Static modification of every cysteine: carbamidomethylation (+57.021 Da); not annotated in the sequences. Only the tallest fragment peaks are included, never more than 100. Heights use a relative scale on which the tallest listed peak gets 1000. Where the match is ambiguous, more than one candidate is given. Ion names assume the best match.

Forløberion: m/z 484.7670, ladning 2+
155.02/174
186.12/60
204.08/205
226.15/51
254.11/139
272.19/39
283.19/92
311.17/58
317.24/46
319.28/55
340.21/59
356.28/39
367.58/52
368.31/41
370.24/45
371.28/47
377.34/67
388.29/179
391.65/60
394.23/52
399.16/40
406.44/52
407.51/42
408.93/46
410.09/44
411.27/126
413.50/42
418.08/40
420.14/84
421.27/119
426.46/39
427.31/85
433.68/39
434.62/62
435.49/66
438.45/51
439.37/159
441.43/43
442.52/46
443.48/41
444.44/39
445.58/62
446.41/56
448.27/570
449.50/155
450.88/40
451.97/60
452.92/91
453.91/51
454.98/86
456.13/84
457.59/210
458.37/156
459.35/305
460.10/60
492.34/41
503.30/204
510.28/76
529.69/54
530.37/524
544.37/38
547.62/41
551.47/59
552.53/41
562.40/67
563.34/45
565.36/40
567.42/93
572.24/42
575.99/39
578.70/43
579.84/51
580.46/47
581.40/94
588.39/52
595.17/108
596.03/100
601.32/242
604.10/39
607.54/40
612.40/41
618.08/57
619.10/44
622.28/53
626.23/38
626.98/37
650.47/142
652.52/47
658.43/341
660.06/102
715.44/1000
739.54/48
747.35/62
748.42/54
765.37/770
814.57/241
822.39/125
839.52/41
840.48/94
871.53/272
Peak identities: 155.02 [b2], 226.15 [a3], 254.11 [b3], 283.19 [a4], 311.17 [b4], 317.24 [y3], 340.21 [a5], 368.31 [b5], 370.24 [y4-H2O], 371.28 [y4-NH3], 388.29 [y4], 411.27 [a6], 421.27 [b6-H2O], 439.37 [b6], 459.35 [y5], 492.34 [b7-H2O], 510.28 [b7], 530.37 [y6], 581.40 [b8], 601.32 [y7], 658.43 [y8], 715.44 [y9], 814.57 [y10], 871.53 [y11]
Peptide call: PGVGGAAAAAAR
Posterior probability: 99%
Mass error: -0.5 ppm; Cleavages seen: 9 of 11; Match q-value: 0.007

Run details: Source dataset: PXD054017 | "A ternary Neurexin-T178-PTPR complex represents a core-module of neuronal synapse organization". The study's record names Mus musculus and Rattus norvegicus. Recorded for this sample: material: brain membrane fraction; treatment: affinity purification with anti-GBRA1; method: Orbitrap Elite, CID top10. Digestion: trypsin. Fragments were measured at unit resolution, so match them within 0.5 m/z.